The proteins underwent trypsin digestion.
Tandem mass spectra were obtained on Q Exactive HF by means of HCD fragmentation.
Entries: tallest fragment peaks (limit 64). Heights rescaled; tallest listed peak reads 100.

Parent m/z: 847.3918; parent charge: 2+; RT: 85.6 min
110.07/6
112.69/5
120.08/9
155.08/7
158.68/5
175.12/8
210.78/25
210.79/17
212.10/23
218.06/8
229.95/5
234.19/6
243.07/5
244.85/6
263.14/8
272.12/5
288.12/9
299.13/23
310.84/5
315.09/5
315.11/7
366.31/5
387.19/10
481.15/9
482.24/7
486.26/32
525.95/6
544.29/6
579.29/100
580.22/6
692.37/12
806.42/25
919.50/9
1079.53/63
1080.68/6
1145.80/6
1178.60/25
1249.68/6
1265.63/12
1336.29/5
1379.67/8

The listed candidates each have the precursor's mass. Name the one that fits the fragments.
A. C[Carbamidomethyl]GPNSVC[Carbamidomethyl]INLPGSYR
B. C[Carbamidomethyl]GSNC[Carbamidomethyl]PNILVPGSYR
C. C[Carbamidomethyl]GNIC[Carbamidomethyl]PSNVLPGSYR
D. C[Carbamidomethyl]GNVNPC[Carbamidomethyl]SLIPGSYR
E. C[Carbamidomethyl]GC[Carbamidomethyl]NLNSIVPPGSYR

The peptide is C[Carbamidomethyl]GPNSVC[Carbamidomethyl]INLPGSYR (A). Matched b and y ion counts: 12 for A, 4 for B, 5 for C, 5 for D and 4 for E.

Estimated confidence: almost certain
Interpreted peaks: 175.12 = y1 | 482.24 = y4 | 579.29 = y5 | 692.37 = y6 | 806.42 = y7 | 919.50 = y8 | 1079.53 = y9 | 1178.60 = y10 | 1265.63 = y11 | 1379.67 = y12 | 218.06 = b2 | 315.11 = b3 | 155.08 = int GP | 212.10 = int PN | 299.13 = int PNS